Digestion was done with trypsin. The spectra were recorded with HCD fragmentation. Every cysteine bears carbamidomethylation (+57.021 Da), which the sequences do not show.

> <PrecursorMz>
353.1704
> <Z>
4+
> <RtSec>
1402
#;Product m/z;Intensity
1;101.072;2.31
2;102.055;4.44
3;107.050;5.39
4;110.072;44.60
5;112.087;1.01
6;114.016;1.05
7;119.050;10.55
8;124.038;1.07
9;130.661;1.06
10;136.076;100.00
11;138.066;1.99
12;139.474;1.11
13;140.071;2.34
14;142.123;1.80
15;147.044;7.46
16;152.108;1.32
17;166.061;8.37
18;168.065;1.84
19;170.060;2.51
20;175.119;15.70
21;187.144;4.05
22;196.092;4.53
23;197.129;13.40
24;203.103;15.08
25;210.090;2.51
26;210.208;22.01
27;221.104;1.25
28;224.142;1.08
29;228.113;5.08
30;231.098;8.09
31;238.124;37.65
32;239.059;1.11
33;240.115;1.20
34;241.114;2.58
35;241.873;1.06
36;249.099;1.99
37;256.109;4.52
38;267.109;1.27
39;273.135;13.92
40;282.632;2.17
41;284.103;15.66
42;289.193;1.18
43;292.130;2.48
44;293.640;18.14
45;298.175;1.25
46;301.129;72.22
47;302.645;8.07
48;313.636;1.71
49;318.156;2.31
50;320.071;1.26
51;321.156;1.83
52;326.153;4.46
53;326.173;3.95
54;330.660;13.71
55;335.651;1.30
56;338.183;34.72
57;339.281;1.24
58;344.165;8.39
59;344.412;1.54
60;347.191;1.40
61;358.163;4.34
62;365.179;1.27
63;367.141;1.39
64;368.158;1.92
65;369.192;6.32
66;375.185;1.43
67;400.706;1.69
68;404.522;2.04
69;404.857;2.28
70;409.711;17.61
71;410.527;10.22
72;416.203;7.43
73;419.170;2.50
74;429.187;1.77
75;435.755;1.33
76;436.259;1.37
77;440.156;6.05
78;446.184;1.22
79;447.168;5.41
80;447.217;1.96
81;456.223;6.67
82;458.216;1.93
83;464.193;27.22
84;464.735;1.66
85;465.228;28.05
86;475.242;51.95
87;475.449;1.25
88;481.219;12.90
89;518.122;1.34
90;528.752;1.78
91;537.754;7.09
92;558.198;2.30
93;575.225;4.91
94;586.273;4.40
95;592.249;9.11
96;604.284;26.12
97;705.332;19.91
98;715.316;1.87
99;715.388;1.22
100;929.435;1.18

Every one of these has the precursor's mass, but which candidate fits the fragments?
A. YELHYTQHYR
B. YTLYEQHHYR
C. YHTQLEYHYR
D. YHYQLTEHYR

D (YHYQLTEHYR). Matching the b and y ions to the spectrum gives 6 for A, 6 for B, 7 for C and 13 for D.

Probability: 0.99
Explained peaks:
mz,ion
101.072,immonium Q
102.055,immonium E
110.072,immonium H
112.087,immonium R-17
136.076,immonium Y
175.119,y1
203.103,internal TE-28
231.098,internal TE
238.124,y3^2
249.099,internal EH-18
267.109,internal EH
273.135,a2
292.130,internal YQ
293.640,y4-18^2
301.129,b2
302.645,y4^2
321.156,y2-17
338.183,y2
344.165,b5-18^2
358.163,b8^3
368.158,internal TEH
400.706,y6-18^2
409.711,y6^2
416.203,y9^3
429.187,internal HYQ
446.184,b3-18
458.216,y3-17
464.193,b3
464.735,y7-18^2
465.228,y7-17^2
475.242,y3
575.225,b4-17
586.273,y4-18
592.249,b4
604.284,y4
705.332,b5